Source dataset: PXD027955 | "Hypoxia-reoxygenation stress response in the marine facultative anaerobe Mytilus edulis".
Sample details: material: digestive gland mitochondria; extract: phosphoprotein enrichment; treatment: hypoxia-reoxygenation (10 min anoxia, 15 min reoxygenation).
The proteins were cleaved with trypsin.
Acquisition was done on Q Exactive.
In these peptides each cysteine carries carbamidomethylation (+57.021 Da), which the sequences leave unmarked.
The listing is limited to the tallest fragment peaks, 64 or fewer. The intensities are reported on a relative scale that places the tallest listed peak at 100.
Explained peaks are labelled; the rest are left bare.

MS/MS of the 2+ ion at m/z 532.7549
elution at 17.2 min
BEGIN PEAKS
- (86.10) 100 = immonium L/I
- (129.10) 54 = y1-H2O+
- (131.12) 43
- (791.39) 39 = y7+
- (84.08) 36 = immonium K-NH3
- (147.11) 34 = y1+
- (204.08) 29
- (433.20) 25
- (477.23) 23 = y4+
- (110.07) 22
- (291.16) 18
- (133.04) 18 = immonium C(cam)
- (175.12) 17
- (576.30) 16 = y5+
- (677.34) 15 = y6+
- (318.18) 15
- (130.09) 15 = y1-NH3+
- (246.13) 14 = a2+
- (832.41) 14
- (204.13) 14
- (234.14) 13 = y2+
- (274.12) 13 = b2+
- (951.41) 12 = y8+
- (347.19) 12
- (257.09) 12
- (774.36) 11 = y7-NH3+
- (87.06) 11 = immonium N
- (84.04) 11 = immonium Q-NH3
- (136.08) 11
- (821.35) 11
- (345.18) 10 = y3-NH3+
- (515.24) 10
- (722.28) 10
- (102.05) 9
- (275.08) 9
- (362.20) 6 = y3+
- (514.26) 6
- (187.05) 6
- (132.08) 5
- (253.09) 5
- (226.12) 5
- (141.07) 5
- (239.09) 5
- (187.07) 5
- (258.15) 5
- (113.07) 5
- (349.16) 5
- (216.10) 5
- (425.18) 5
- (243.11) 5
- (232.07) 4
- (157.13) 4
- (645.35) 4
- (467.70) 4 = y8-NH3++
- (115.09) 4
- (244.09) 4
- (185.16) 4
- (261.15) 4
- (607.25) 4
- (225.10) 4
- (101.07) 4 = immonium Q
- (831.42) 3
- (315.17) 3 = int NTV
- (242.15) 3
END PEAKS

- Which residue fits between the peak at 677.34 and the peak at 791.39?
  Measured gap 114.05 versus residue mass 114.04: a match to asparagine (N).

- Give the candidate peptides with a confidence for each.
  1. LCNTVDQSK	99%

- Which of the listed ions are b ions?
  b2.

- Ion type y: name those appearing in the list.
  y1, y2, y3, y4, y5, y6, y7 and y8.